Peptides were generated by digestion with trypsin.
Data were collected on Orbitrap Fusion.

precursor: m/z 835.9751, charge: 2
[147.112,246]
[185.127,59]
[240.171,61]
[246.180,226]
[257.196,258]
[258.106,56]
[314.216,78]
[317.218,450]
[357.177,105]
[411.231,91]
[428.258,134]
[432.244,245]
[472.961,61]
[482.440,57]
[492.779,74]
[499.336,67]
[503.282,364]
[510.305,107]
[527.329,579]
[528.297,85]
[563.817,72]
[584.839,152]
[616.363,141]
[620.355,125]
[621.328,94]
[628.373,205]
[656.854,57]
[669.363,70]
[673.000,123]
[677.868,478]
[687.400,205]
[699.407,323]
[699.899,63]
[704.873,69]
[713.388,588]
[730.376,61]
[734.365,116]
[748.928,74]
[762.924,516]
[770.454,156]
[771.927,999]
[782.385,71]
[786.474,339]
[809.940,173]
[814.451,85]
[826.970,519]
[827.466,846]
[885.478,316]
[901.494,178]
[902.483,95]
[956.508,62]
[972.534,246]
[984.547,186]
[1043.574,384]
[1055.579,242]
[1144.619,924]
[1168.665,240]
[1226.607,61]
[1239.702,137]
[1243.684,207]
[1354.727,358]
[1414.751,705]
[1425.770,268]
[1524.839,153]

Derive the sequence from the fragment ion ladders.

At charge 2+, a precursor m/z of 835.9751 gives a neutral mass of 1669.936 Da.

With water plus a proton (19.018) as the starting point, the y ladder from the C-terminus reads:
y1 147.112: +128.094 = K
y2 246.180: +99.068 = V
y3 317.218: +71.038 = A
y4 432.244: +115.026 = D
y5 503.282: +71.038 = A
y6 616.363: +113.081 = L/I
y7 687.400: +71.037 = A
y8 786.474: +99.074 = V
y9 901.494: +115.020 = D
y10 972.534: +71.040 = A
y11 1043.574: +71.040 = A
y12 1144.619: +101.045 = T
y13 1243.684: +99.065 = V
y15 1414.751: +171.067 = a gap consistent with G + N
End of the y ladder to MH+: 256.19 = possibly K + K

b series, reading in from the N-terminus, initial value a proton (1.007):
b2 257.196: +256.189 = possibly K + K
b3 314.216: +57.020 = G
b4 428.258: +114.042 = N
b5 527.329: +99.071 = V
b6 628.373: +101.044 = T
b7 699.407: +71.034 = A
b8 770.454: +71.047 = A
b9 885.478: +115.024 = D
b10 984.547: +99.069 = V
b11 1055.579: +71.032 = A
b12 1168.665: +113.086 = L/I
b13 1239.702: +71.037 = A
b14 1354.727: +115.025 = D
b15 1425.770: +71.043 = A
b16 1524.839: +99.069 = V
Interval from the last b ion to the full peptide (MH+ less H2O): 128.09 = K

So far the sequence reads (256.189 Da)GNVTAADVALADAVK, with masses in place of the unread parts. I and L are not distinguished.

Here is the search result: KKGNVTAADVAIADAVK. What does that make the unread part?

256.189: KK, 256.190 by calculation
The peptide's calculated mass is 1669.936 Da.

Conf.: almost certain
Peak labels: 147.112 [y1], 246.180 [y2], 317.218 [y3], 432.244 [y4], 503.282 [y5], 616.363 [y6], 687.400 [y7], 786.474 [y8], 901.494 [y9], 972.534 [y10], 1043.574 [y11], 1144.619 [y12], 1243.684 [y13], 1414.751 [y15], 771.927 [y16++], 257.196 [b2], 314.216 [b3], 428.258 [b4], 527.329 [b5], 628.373 [b6], 699.407 [b7], 770.454 [b8], 885.478 [b9], 984.547 [b10], 492.779 [b10++], 1055.579 [b11], 528.297 [b11++], 1168.665 [b12], 584.839 [b12++], 1239.702 [b13], 620.355 [b13++], 1354.727 [b14], 677.868 [b14++], 1425.770 [b15], 713.388 [b15++], 1524.839 [b16], 762.924 [b16++], 563.817 [y12-H2O++], 240.171 [b2-NH3], 411.231 [b4-NH3], 510.305 [b5-NH3], 669.363 [b14-NH3++], 704.873 [b15-NH3++], 499.336 [a5], 826.970 [p-H2O++], 827.466 [p-NH3++], 185.127 [int AI], 258.106 [int AAD], 357.177 [int AADV]